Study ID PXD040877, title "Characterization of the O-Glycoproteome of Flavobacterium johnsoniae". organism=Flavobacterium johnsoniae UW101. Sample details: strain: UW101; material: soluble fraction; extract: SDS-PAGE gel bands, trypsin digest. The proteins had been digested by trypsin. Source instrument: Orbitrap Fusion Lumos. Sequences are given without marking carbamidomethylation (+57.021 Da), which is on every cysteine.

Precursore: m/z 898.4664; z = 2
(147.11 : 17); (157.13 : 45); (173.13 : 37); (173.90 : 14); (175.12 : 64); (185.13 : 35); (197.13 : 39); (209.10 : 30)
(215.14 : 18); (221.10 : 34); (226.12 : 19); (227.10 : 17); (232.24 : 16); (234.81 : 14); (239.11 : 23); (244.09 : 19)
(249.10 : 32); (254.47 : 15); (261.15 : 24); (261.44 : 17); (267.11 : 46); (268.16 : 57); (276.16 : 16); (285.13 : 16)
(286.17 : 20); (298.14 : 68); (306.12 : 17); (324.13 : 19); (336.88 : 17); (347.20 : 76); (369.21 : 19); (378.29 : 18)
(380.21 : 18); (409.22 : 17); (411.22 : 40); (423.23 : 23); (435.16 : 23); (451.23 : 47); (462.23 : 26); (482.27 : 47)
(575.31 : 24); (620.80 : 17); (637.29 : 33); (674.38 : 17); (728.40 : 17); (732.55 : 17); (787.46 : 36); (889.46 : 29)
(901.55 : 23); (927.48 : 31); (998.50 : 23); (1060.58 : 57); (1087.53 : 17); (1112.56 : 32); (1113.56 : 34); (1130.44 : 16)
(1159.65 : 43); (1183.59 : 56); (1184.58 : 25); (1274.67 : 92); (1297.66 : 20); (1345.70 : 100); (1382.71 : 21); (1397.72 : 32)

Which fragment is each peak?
{"175.12": "y(1)", "276.16": "y(2)", "347.20": "y(3)", "462.23": "y(4)", "575.31": "y(5)", "674.38": "y(6)", "787.46": "y(7)", "1060.58": "y(9)", "1159.65": "y(10)", "1274.67": "y(11)", "1345.70": "y(12)", "185.13": "b(2)", "451.23": "b(4)", "637.29": "b(6)", "157.13": "a(2)", "286.17": "a(3)", "423.23": "a(4)", "889.46": "prec-H2O^2+", "324.13": "internal HAD"}

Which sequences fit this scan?
AIEHADVCILVIDATR
Match confidence: 99%
Likely co-fragmented peptide: LTALTLANAGHSVIAGMR (2+, m/z 898.49): b(2) 215.14, y(9) 927.48, y(11) 1112.56, y(12) 1183.59, y(14) 1397.72